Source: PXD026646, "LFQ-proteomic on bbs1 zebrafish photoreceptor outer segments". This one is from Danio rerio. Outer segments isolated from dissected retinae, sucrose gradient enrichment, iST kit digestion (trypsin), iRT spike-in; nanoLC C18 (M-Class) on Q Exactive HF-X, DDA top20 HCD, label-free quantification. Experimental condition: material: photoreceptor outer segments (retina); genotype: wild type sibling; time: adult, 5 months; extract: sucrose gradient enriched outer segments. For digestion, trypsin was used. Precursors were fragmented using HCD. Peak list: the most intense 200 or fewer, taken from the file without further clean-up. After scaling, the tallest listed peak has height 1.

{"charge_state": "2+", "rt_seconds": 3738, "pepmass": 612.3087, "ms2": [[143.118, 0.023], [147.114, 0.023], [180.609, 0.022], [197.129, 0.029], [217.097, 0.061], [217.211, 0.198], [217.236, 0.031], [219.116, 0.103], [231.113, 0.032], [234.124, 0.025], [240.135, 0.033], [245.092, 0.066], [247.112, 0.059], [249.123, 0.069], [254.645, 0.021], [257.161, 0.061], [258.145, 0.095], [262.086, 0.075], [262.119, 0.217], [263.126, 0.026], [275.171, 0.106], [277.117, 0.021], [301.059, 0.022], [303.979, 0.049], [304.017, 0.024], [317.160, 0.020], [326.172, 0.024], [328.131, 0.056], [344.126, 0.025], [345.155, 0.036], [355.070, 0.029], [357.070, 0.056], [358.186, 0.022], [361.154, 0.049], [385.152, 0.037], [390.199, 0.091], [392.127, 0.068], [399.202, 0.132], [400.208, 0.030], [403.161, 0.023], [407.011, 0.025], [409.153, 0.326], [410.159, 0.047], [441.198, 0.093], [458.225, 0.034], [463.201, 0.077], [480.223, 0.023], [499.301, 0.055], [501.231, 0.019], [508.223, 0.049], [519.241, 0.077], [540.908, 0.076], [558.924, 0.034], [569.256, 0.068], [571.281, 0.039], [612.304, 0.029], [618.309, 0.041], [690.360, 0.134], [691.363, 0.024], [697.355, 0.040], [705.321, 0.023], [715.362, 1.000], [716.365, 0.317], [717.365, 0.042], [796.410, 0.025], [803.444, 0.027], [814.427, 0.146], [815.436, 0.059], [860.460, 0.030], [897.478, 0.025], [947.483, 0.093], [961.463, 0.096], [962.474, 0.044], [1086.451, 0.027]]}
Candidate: EFSGLGNC[+57.0215]LVK [90%]
PTMs: carbamidomethylation on C8; Molecular formula: C53H86N14O17S; Calculated monoisotopic mass: 1222.6016 Da; Error: +1.0 ppm; Intensity explained: 9%; Backbone bonds with an ion: 6 of 10; From protein: ADP/ATP translocase (slc25a5, Q8JHI0); Location: 153-163
Matched peaks:
147.114: y1
690.360: y6
803.444: y7
860.460: y8
947.483: y9
277.117: b2
705.321: b7
403.161: b4-H2O
249.123: a2
612.304: precursor^2+
691.363: y6 isotope